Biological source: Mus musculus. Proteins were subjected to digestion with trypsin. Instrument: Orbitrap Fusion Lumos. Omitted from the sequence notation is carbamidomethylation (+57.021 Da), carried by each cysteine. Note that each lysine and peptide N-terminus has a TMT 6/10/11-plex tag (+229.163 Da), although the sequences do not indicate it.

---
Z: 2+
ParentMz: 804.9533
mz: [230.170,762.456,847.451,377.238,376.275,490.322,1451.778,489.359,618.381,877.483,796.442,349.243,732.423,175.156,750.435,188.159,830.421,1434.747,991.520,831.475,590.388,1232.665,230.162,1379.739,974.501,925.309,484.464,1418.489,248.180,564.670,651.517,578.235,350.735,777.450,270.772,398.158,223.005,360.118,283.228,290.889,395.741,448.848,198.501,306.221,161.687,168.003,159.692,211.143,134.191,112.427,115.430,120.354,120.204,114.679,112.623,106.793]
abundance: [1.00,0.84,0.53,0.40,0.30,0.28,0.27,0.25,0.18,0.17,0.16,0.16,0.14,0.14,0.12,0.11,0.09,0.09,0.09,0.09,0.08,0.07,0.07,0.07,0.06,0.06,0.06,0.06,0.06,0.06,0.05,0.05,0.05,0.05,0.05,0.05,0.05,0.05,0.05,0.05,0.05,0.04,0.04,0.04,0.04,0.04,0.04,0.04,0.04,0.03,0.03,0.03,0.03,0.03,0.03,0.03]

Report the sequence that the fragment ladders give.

Precursor record: m/z 804.9533 | charge 2+ | neutral mass 1607.892 Da.

In the y series, reading runs from the C-terminus and begins at water plus a proton (19.018):
y1 376.275: +357.257 = K(+229.16)
y2 489.359: +113.084 = L/I
y ion 762.456: +273.097 = a mass that would fit C(+57.02) + L/I, or S + W
y ion 877.483: +115.027 = maybe D
y ion 1232.665: +355.182 = residues left unassigned
Subtracting the last y ion from MH+: 376.23 = F with the terminal +229.16

b ladder from the N-terminus, baseline proton = 1.007:
b1 377.238: +376.231 = F with the terminal +229.16
b2 490.322: +113.084 = L/I
b3 618.381: +128.059 = Q
b4 732.423: +114.042 = N
b5 847.451: +115.028 = maybe D

Combined: FLQN[115.028 Da][273.097 Da]LK. These steps give only the mass of each gap. L is written for L/I.

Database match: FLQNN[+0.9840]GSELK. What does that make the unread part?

N[+0.9840] weighs 115.027, for the gap of 115.028.
GSE weighs 273.096, for the gap of 273.097.
Total: 1607.892 Da calculated, 1607.892 Da from the precursor.

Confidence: 0.99
Ion assignments:
intact tag: 230.17
a1: 349.24
y1: 376.28
b1: 377.24
y2: 489.36
b2: 490.32
a3: 590.39
b3: 618.38
b4: 732.42
y5: 762.46
precursor-NH3²⁺: 796.44
b5-NH3: 830.42
b5: 847.45
y6: 877.48
y7-NH3: 974.50
y9: 1232.67